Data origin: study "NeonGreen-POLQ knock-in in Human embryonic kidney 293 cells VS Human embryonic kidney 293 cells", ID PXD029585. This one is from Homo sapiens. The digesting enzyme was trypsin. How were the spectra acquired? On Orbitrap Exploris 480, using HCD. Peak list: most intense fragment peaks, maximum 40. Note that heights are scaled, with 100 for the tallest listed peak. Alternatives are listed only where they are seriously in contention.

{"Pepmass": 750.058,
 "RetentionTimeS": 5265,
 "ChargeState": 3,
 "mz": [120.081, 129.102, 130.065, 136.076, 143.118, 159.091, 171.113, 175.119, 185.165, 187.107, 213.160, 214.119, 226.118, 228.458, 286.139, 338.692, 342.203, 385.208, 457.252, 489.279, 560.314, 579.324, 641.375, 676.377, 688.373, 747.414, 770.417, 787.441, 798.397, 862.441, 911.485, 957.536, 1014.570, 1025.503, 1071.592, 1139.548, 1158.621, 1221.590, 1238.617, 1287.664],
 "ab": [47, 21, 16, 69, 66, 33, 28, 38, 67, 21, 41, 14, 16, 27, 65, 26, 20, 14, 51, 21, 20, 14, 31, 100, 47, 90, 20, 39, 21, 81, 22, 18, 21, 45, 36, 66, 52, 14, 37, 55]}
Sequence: GIDVQGVELVVNYDAPQYLR 0.99
Modified residues: none
Explained intensity: 62%
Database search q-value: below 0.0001
Protein match: ATP-dependent RNA helicase DDX51 (DDX51, Q8N8A6)
Protein's organism: Homo sapiens
Fragment matches:
y5: 676.38
y6: 747.41
y7: 862.44
Y immonium: 136.08
int(LV-CO): 185.17
y9: 1139.55
a2: 143.12
b3: 286.14
y8: 1025.50
int(LV): 213.16
y1: 175.12
y10: 1238.62
b2: 171.11
y5^2: 338.69
b9: 911.49
b8: 798.40
int(VEL): 342.20
int(PQ): 226.12
int(VN): 214.12
y4: 579.32
y10-NH3: 1221.59
b4: 385.21